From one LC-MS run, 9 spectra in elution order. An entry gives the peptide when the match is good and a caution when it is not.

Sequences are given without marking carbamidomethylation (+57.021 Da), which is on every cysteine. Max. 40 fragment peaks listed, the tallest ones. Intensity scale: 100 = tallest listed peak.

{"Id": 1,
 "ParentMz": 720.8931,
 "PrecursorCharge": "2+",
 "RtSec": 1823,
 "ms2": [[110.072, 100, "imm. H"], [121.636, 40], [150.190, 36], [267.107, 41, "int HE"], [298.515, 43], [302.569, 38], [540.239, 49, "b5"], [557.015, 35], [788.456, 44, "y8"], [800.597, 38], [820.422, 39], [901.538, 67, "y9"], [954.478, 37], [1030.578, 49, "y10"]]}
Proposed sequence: SSVHEIVLVGGSTR (possible, 60%)

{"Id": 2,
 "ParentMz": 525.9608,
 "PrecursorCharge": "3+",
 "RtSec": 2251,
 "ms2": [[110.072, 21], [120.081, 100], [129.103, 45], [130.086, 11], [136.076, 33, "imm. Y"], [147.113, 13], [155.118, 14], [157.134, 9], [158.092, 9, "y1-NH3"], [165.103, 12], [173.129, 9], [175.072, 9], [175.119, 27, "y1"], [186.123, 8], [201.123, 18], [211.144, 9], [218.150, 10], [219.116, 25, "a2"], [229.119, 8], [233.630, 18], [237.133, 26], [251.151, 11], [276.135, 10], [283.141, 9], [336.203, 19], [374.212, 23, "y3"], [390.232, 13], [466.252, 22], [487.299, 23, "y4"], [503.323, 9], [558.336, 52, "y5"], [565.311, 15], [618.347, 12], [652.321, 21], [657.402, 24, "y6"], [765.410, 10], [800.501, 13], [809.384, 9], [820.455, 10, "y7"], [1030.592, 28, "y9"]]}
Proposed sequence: M[+15.9949]VNGKPLYVALAQR (confident, 99%)
Modifications: oxidation on M1 | Mass error: +0.2 ppm | Protein match: Polyadenylate-binding protein (ASPBRDRAFT_119992, A0A1L9UU64) | Residues the ladder does not order: M1-K5, P6-L7, A12-Q13

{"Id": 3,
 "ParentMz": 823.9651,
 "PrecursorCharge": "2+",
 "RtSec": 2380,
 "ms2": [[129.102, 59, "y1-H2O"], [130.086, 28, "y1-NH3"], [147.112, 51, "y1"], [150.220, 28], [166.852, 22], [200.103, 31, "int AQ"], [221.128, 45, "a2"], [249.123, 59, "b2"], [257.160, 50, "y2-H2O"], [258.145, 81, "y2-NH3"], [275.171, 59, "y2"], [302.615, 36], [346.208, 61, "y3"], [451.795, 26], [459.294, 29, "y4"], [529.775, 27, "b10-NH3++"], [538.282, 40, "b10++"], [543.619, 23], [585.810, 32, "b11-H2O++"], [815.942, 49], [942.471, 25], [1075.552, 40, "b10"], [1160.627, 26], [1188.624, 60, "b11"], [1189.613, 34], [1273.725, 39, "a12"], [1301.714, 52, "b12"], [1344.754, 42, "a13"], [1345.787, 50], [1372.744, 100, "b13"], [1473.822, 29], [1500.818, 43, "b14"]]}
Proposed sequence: TFLGNRPTTSILAQK (probable, 90%)
Modifications: none | Mass error: +0.3 ppm | Protein match: Glucose-6-phosphate isomerase (ASPBRDRAFT_43188, A0A1L9UJF7) | Residues the ladder does not order: T1-F2, L3-S10

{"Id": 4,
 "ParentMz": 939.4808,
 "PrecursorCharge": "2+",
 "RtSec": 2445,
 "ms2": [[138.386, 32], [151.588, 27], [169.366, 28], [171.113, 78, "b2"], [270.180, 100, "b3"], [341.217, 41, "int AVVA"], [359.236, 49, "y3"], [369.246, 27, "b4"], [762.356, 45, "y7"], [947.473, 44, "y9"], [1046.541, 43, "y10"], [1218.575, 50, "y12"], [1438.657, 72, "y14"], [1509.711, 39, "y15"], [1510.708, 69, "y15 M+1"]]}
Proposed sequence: VAVVAGYGDVGKGCADALR (confident, 99%)
Modifications: only the fixed ones | Mass error: +0.3 ppm | Protein match: Adenosylhomocysteinase (ASPBRDRAFT_523937, A0A1L9UR08) | Residues the ladder does not order: V1-A2, G6-Y7, G8-D9, G11-K12, G13-D16, A17-R19

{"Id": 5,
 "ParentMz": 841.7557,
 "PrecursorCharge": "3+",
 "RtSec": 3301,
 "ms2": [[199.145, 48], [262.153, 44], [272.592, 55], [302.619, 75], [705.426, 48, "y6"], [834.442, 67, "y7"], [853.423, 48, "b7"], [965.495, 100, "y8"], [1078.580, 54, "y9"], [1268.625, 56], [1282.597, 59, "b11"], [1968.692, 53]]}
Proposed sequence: ILQHM[+15.9949]VDTQAEYIMELTDKTK (probable, 90%)
Modifications: oxidation on M5 | Mass error: +2.2 ppm | Protein match: UTP--glucose-1-phosphate uridylyltransferase (ASPBRDRAFT_59659, A0A1L9U4G0) | Residues the ladder does not order: I1-D7, T8-E11, L16-K21

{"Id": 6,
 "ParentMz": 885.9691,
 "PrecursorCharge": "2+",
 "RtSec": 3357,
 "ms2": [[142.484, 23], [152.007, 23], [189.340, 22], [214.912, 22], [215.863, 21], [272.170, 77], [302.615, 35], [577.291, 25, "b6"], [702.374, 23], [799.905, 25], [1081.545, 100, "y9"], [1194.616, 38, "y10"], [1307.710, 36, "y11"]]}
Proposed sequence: STGFALIYDSQEALKK (possible, 60%)

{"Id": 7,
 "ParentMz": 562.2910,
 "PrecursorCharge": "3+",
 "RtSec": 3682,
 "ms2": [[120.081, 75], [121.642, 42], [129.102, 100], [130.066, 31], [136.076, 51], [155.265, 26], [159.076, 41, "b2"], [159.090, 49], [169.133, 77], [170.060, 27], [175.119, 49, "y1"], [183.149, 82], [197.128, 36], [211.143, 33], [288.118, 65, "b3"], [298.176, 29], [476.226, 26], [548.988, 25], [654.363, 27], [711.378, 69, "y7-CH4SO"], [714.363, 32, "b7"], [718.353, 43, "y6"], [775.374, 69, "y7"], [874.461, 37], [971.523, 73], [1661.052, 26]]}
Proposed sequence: TGEIVDVPVGPEM[+15.9949]LGR (probable, 90%)
Modifications: oxidation on M13 | Mass error: +0.6 ppm | Protein match: ATP synthase subunit alpha (ASPBRDRAFT_43049, A0A1L9UJ47) | Residues the ladder does not order: T1-G2, I4-V7, P8-V9, P11-G15

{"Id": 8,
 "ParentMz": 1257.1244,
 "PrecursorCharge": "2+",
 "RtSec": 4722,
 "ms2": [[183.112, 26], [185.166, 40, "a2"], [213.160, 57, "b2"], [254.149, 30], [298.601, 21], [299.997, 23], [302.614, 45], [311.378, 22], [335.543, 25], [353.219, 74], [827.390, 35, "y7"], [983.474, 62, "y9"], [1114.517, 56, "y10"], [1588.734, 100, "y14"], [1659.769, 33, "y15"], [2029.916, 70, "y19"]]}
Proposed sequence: VIISAPSADAPMFVMGVNNTSYTK (probable, 90%)
Modifications: none | Mass error: +0.0 ppm | Protein match: Glyceraldehyde-3-phosphate dehydrogenase (ASPBRDRAFT_196232, A0A1L9UKG1) | Residues the ladder does not order: V1-I2, I3-A5, P6-D9, P11-V14, G16-V17, N18-K24

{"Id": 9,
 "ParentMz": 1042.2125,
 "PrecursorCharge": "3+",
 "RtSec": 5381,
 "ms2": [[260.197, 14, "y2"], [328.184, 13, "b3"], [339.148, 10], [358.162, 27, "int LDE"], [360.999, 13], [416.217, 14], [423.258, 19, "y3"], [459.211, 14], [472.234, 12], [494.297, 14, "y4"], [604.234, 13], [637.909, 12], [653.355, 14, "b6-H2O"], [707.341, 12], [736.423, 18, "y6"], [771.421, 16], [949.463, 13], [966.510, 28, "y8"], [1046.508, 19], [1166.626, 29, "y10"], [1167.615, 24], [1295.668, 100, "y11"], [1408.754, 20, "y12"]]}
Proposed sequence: VLDELTLTKADLEM[+15.9949]QIESLTEELAYLK (probable, 90%)
Modifications: oxidation on M14 | Mass error: +0.3 ppm | Protein match: Keratin, type I cytoskeletal 10 (KRT10, P13645) | Residues the ladder does not order: V1-D3, E4-Q15, S18-L19, T20-E21, E22-L23, L26-K27

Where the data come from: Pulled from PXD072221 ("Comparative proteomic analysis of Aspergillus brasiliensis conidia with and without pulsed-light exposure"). The material is from Aspergillus brasiliensis CBS 101740. Experimental condition: strain: CBS 101740; material: conidia; treatment: pulsed light; dose: 1.24 J/cm2. The protease here was trypsin. Mass spectrometer: Q Exactive HF.